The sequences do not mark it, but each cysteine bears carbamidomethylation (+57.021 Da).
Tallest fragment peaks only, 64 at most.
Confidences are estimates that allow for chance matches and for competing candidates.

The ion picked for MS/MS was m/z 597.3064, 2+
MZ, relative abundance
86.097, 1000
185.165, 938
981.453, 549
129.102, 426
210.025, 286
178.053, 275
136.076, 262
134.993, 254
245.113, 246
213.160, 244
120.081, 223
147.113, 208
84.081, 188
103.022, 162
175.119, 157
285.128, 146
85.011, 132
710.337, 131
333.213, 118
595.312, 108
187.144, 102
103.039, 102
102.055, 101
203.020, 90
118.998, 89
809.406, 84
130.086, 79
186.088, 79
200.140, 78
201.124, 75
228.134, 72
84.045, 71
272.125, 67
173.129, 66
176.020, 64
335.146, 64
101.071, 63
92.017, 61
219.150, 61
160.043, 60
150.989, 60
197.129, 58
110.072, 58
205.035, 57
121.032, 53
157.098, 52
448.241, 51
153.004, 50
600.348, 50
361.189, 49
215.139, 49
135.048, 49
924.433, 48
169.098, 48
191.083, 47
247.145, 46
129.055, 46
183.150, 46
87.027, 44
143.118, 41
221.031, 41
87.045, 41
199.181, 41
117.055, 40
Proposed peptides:
* LVGDVDFDSVK | confident, 99%
Theoretical neutral mass: 1192.5976 Da | Precursor mass error: +0.6 ppm | Explained intensity: 52% | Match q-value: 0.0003 | Measured neutral mass: 1192.598 Da
Peak assignments:
mz,ion
84.08,K-NH3 immonium
86.10,L/I immonium
120.08,F immonium
129.10,y1-H2O
130.09,y1-NH3
147.11,y1
157.10,internal-VG
185.17,a2
213.16,b2
272.13,internal-VGD
333.21,y3
448.24,y4
595.31,y5
710.34,y6
809.41,y7
924.43,y8
981.45,y9

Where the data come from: Organisms in this study: Chlamydomonas reinhardtii and Saccharomyces cerevisiae. Conditions of this sample: material: cell lysate; medium: full medium with 2% glucose; extract: GFP-Trap co-immunoprecipitation, on-bead tryptic digest. Digestion of the proteins employed trypsin. The measurements were made on Q Exactive HF. Note that fragments of known charge are reported as if singly charged.